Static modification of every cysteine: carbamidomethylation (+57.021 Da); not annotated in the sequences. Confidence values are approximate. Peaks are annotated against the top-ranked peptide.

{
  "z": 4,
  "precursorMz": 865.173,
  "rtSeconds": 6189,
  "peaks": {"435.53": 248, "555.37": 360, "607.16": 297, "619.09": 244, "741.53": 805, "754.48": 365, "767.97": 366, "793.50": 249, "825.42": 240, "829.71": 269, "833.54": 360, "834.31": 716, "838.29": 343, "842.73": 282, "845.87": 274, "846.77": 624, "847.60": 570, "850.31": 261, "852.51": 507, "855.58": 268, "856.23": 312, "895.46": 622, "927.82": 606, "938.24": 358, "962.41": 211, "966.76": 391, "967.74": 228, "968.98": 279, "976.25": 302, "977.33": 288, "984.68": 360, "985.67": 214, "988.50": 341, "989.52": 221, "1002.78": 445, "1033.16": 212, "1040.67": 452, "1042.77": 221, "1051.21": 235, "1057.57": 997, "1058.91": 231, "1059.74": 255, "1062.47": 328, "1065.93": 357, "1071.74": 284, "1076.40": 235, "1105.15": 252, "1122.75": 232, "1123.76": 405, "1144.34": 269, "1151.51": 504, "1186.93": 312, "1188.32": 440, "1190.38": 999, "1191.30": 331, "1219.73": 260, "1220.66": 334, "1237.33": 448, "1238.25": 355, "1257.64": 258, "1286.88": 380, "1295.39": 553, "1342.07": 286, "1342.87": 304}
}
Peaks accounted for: y28(3+) 1057.57, y7 741.53, y24(3+) 895.46, y16(2+) 927.82, b22(2+) 1295.39, y20(2+) 1151.51, y22(2+) 1237.33, b17(2+) 1002.78, b20(2+) 1188.32, b19(2+) 1123.76, y20(3+) 767.97, y5 555.37, y9 984.68, y25(3+) 938.24, y21(2+) 1186.93, y26(3+) 976.25, y11(2+) 607.16, y24(2+) or y12 1342.07, b28(3+) 1071.74, y8(2+) 435.53, y22(3+) or b21(3+) 825.42, y19(2+) 1122.75, b18(2+) 1058.91, y18(2+) 1042.77, y9 iso1 985.67
Sequences that fit:
1. CQDENKPLTAGCMVHYVIEEVDKGEPLVVK - secure
Modified residues: only the fixed ones
Intensity explained: 43%
Observed mass: 3456.663 Da
Order taken from the database: C1-Q2, D3-E4, P7-L8, M13-V14, H15-V17, G24-E25, P26-V28, V29-K30

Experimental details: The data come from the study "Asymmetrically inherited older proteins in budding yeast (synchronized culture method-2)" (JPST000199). Origin (species): Saccharomyces cerevisiae. The enzyme used for digestion was trypsin. The instrument was LTQ Orbitrap. Fragment masses are of low resolution, good to about 0.5 m/z.